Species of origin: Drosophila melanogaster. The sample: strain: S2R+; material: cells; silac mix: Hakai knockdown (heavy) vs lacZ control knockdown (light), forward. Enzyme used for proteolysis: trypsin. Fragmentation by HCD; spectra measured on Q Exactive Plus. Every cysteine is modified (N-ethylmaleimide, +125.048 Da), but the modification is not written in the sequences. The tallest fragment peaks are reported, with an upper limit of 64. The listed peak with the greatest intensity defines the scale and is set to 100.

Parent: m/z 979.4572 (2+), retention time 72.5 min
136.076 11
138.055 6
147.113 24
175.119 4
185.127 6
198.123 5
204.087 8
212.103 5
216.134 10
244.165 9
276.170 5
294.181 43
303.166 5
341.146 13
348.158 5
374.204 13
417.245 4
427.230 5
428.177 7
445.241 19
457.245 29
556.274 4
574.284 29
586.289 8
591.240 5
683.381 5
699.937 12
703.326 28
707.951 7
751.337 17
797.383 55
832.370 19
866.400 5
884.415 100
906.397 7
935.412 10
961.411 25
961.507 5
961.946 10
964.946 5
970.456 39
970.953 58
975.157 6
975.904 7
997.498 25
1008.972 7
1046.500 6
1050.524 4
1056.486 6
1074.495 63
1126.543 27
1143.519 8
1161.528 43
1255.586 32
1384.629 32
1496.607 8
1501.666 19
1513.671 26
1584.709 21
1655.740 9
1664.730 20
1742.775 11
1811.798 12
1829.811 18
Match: KSSAAEEEEISPNEYFK, 99%
PTMs: none
Bonds covered: 15 of 16
Order taken from the database: P12-N13
Explained peaks: 136.08 -> imm Y; 147.11 -> y1; 198.12 -> b2-H2O; 212.10 -> int. PN; 216.13 -> b2; 276.17 -> y2-H2O; 294.18 -> y2; 303.17 -> b3; 341.15 -> int. PNE; 374.20 -> b4; 417.25 -> a5; 427.23 -> b5-H2O; 428.18 -> int. SPNE; 445.24 -> b5; 457.25 -> y3; 556.27 -> b6-H2O; 574.28 -> b6; 586.29 -> y4; 703.33 -> b7; 751.34 -> b14++; 797.38 -> y6; 832.37 -> b8; 866.40 -> y7-H2O; 884.42 -> y7; 906.40 -> b16++; 961.41 -> b9; 970.46 -> parent-H2O++; 970.95 -> parent-H2O++ isotope; 997.50 -> y8; 1046.50 -> a10; 1056.49 -> b10-H2O; 1074.50 -> b10; 1126.54 -> y9; 1143.52 -> b11-H2O; 1161.53 -> b11; 1255.59 -> y10; 1384.63 -> y11; 1501.67 -> b14; 1513.67 -> y12; 1584.71 -> y13; 1655.74 -> y14; 1664.73 -> b15; 1742.78 -> y15; 1811.80 -> b16; 1829.81 -> y16